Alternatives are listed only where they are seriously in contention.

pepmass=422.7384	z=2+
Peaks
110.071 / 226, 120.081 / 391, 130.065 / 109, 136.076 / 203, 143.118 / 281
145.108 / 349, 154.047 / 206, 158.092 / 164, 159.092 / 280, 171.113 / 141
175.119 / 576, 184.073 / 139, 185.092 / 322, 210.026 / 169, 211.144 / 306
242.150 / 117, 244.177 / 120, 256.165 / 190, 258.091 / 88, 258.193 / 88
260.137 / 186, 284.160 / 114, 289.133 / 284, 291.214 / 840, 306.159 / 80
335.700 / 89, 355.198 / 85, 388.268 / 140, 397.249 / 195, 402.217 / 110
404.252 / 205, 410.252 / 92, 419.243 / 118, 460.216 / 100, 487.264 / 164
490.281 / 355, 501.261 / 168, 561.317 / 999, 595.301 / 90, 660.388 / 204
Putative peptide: [Acetyl]-AAVAALMR, 99%
Chemical formula: C36H65N11O10S; Calculated mass: 843.4637 Da; Precursor mass error: -1.7 ppm; Intensity explained: 41%; Protein match: Mitochondrial pyruvate carrier (Gm4984, A0ABJ3HKL2); Protein positions: 2-9; Residues the ladder does not order: A1-A2
Ions assigned:
| m/z | ion |
|---|---|
| 158.092 | y1-NH3 |
| 175.119 | y1 |
| 185.092 | b2 |
| 242.150 | internal-AVA |
| 256.165 | a3 |
| 284.160 | b3 |
| 289.133 | y2-NH3 |
| 306.159 | y2 |
| 355.198 | b4 |
| 402.217 | y3-NH3 |
| 419.243 | y3 |
| 490.281 | y4 |
| 561.317 | y5 |
| 660.388 | y6 |

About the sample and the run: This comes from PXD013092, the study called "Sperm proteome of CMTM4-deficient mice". The sample was taken from Mus musculus. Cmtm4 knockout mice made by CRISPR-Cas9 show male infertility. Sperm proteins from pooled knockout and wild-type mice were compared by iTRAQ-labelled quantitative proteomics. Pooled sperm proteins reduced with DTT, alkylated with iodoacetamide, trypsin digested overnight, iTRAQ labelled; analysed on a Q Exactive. Sample details: material: sperm; itraq mix: Cmtm4 knockout and wild type. Proteins were digested with trypsin. Run on Q Exactive.